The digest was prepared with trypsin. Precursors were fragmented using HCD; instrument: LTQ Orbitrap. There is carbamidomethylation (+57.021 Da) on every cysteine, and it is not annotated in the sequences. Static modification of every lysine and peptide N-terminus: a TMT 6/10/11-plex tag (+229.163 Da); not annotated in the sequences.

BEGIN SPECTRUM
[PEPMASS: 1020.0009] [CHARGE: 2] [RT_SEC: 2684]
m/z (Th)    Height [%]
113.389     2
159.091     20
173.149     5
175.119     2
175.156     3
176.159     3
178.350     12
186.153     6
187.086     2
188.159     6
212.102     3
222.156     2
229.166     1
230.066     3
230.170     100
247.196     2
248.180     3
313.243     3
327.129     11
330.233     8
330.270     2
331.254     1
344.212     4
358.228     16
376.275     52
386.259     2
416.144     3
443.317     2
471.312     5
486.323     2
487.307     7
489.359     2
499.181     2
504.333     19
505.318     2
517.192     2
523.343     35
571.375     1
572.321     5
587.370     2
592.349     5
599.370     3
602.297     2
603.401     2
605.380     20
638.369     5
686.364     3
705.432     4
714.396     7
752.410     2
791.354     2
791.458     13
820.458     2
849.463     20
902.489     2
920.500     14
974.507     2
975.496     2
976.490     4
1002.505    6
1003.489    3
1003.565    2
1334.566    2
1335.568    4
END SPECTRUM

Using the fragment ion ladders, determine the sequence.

The precursor is at m/z 1020.0009, its charge is 2+, and its neutral mass is 2037.987 Da.

y series, reading in from the C-terminus, initial value water plus a proton (19.018):
y1 376.275: +357.257 = K(+229.16)
y2 505.318: +129.043 = E
y3 592.349: +87.031 = S
y4 705.432: +113.083 = L/I
y5 820.458: +115.026 = D
Step from the last y ion to MH+: 1218.54 = a gap, left open

b ions, from the N-terminus, starting at a proton (1.007):
b1 358.228: +357.221 = Q with the terminal +229.16
b2 471.312: +113.084 = L/I
b3 599.370: +128.058 = Q
b4 714.396: +115.026 = D
b(n) 1334.566: +620.170 = a gap, left open

Between the cleavages of b 714.396 and y 820.458, by the precursor mass: 505.15 = a gap, left open

Result: QLQD<505.15>DLSEK, incomplete where a mass is shown. Leu and Ile weigh the same, so both are written L.

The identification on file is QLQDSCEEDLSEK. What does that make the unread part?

The gap of 505.15 is SC[Carbamidomethyl]EE, calculated 505.148.
Calculated mass 2037.993 Da; observed 2037.987 Da.

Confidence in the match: confident, 99%
Peak labels: {"intact tag": 230.170, "y1": 376.275, "b1": 358.228, "a1": 330.233, "y2-H2O": 487.307, "b4": 714.396, "b2": 471.312, "y3": 592.349, "y4": 705.432, "b3": 599.370, "b9": 1334.566, "a2": 443.317, "y2": 505.318, "y5": 820.458, "a3": 571.375}